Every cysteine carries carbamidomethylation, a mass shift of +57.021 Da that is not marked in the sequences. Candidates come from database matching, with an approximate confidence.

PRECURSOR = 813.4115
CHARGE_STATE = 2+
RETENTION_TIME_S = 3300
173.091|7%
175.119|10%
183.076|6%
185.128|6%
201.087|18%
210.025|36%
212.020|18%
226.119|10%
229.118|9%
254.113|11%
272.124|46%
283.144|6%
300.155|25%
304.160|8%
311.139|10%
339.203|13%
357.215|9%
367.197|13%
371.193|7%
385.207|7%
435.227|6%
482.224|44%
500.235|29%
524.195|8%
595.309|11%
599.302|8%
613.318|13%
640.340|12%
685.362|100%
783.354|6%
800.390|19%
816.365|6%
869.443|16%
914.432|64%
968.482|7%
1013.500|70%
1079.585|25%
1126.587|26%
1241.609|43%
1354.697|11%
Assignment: EAALDIVNDPNGIT[Formyl]R - highly likely
Mods: formylation on T14
Elemental formula: C68H112N20O26
Theoretical neutral mass: 1624.8057 Da
Precursor mass error: +1.7 ppm
Intensity explained: 76%
Backbone bonds with an ion: 10 of 14
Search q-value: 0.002
From protein: C-phycocyanin beta subunit (cpcB, Q54714)
Protein's organism: Synechocystis sp.
Precursor neutral mass: 1624.808 Da
Order not fixed by the main ion series: E1-A2, P10-I13
Fragment assignments: 175.119 = y1, 304.160 = y2, 685.362 = y6, 800.390 = y7, 914.432 = y8, 1013.500 = y9, 1126.587 = y10, 1241.609 = y11, 1354.697 = y12, 201.087 = b2, 272.124 = b3, 385.207 = b4, 500.235 = b5, 613.318 = b6, 183.076 = b2-H2O, 254.113 = b3-H2O, 367.197 = b4-H2O, 482.224 = b5-H2O, 595.309 = b6-H2O, 173.091 = a2, 357.215 = a4, 185.128 = int. AL, 229.118 = int. LD, 300.155 = int. ALD, 371.193 = int. AALD

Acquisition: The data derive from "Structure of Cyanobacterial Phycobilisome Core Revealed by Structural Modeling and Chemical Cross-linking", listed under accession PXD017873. Source organism: Synechocystis sp. PCC 6803 substr. GT-S. Enzyme: trypsin. Data acquired on Q Exactive HF.